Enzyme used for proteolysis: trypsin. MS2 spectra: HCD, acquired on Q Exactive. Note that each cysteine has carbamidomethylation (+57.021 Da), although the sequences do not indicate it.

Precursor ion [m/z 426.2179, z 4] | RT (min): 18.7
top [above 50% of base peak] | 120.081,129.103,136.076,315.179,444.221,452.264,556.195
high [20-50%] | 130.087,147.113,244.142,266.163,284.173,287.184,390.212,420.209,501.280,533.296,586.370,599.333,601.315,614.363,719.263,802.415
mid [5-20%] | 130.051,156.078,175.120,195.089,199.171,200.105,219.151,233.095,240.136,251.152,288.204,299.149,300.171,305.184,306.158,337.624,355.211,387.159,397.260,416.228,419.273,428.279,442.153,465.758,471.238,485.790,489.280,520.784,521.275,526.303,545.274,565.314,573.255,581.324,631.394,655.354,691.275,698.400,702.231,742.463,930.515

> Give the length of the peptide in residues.
Residue count: 14.

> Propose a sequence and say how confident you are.
RSAEEAQKFEELHK (prob. 0.99)

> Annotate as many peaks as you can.
m/z 147.113: y1
m/z 284.173: y2
m/z 397.260: y3
m/z 526.303: y4
m/z 655.354: y5
m/z 802.415: y6
m/z 930.515: y7
m/z 465.758: y7 2+
m/z 565.314: y9 2+
m/z 244.142: b2
m/z 315.179: b3
m/z 444.221: b4
m/z 573.255: b5
m/z 129.103: y1-H2O
m/z 130.087: y1-NH3
m/z 266.163: y2-H2O
m/z 520.784: y8-H2O 2+
m/z 521.275: y8-NH3 2+
m/z 287.184: a3
m/z 416.228: a4
m/z 545.274: a5
m/z 120.081: immonium F

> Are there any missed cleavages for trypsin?
Total missed: 2 (after R1 and K8).

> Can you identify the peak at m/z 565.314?
m/z 565.314: y9 2+, the last 9 residues (AQKFEELHK), charge 2+.

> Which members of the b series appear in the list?
b2, b3, b4 and b5.